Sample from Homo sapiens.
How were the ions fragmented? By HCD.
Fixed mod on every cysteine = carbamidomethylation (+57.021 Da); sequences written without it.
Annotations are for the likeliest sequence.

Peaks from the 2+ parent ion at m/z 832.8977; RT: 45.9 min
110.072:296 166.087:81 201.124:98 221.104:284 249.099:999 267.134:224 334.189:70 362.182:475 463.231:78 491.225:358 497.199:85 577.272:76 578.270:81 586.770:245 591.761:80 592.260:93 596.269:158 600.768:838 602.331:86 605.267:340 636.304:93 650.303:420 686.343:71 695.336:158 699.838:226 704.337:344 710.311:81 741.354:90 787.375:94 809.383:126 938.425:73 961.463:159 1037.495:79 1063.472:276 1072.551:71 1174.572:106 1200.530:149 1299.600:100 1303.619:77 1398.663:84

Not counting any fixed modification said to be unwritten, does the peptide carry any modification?
The answer is yes: cyclisation to pyroglutamate on the N-terminus.

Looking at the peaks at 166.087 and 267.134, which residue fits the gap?
With a residue mass of 101.048, threonine (T) matches the gap of 101.047.

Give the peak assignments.
imm. H at 110.072 | y1 at 166.087 | internal-VT at 201.124 | a2 at 221.104 | b2 at 249.099 | y2 at 267.134 | a3 at 334.189 | b3 at 362.182 | a4 at 463.231 | b4 at 491.225 | internal-TEEH at 497.199 | a5 at 577.272 | b10-H2O²⁺ at 591.761 | b10-NH3²⁺ at 592.260 | b10²⁺ at 600.768 | y5 at 602.331 | b5 at 605.267 | b11²⁺ at 650.303 | b12²⁺ at 699.838 | b6 at 704.337 | b13-H2O²⁺ at 741.354 | b7-H2O at 787.375 | y8 at 961.463 | b9 at 1063.472 | y10 at 1174.572 | b10 at 1200.530 | b11 at 1299.600 | y11 at 1303.619 | b12 at 1398.663

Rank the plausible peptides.
[Gln->pyro-Glu]-QHLENVTEEHVVTF
Confidence: 0.99

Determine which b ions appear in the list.
b2, b3, b4, b5, b6, b9, b10, b11 and b12.